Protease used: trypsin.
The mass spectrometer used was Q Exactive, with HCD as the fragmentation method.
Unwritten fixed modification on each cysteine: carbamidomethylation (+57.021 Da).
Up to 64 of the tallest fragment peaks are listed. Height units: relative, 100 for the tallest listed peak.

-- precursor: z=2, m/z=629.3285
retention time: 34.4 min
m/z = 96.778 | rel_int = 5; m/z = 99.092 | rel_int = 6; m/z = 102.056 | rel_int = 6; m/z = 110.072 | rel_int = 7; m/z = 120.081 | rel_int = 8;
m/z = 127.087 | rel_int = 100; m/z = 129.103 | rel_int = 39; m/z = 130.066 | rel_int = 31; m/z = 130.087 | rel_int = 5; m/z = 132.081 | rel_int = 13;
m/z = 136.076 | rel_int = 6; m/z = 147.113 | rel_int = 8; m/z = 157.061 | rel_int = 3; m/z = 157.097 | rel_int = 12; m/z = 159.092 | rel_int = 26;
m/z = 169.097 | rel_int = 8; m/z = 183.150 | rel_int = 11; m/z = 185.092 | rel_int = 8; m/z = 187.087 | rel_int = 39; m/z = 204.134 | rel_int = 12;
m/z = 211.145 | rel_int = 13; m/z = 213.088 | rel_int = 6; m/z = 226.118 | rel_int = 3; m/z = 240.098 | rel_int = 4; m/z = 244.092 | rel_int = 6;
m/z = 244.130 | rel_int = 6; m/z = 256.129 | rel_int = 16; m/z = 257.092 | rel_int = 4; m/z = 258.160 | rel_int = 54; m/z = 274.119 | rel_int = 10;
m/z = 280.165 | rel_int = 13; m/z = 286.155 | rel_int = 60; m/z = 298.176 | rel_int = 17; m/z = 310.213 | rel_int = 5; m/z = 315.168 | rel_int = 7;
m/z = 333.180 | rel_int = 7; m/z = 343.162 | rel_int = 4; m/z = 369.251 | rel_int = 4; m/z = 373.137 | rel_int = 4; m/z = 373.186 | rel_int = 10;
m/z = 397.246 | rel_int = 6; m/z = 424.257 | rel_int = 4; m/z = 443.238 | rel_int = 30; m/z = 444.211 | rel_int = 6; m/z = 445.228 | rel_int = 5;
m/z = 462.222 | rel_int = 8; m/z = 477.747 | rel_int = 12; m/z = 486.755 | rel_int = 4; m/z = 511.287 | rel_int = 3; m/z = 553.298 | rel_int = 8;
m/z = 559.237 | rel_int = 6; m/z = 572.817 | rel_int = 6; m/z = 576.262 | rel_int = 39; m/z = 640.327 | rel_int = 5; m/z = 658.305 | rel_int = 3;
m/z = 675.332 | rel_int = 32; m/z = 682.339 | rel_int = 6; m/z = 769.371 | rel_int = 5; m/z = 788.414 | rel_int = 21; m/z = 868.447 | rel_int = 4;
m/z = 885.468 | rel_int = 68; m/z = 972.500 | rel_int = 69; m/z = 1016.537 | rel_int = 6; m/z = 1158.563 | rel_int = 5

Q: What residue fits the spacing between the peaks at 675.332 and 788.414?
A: Gap 113.082: leucine or isoleucine (L/I), residue mass 113.084.

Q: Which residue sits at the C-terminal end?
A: Lysine [K].

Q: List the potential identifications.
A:
#1 VWSPLVNEEGK 99%

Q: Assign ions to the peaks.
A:
| m/z | ion |
|---|---|
| 147.11 | y1 |
| 204.13 | y2 |
| 333.18 | y3 |
| 462.22 | y4 |
| 576.26 | y5 |
| 675.33 | y6 |
| 788.41 | y7 |
| 885.47 | y8 |
| 443.24 | y8^2+ |
| 972.50 | y9 |
| 486.76 | y9^2+ |
| 286.16 | b2 |
| 373.19 | b3 |
| 129.10 | y1-H2O |
| 130.09 | y1-NH3 |
| 315.17 | y3-H2O |
| 444.21 | y4-H2O |
| 559.24 | y5-NH3 |
| 658.31 | y6-NH3 |
| 868.45 | y8-NH3 |
| 477.75 | y9-H2O^2+ |
| 258.16 | a2 |
| 157.10 | internal SP-CO |
| 183.15 | internal PL-CO |
| 185.09 | internal SP |
| 211.15 | internal PL |
| 244.09 | internal NE |
| 274.12 | internal WS |
| 280.17 | internal SPL-H2O |
| 298.18 | internal SPL |
| 310.21 | internal PLV |
| 343.16 | internal VNE |
| 373.14 | internal NEE |
| 397.25 | internal SPLV |
| 424.26 | internal PLVN |
| 553.30 | internal PLVNE |
| 682.34 | internal PLVNEE |
| 102.06 | imm. E |
| 159.09 | imm. W |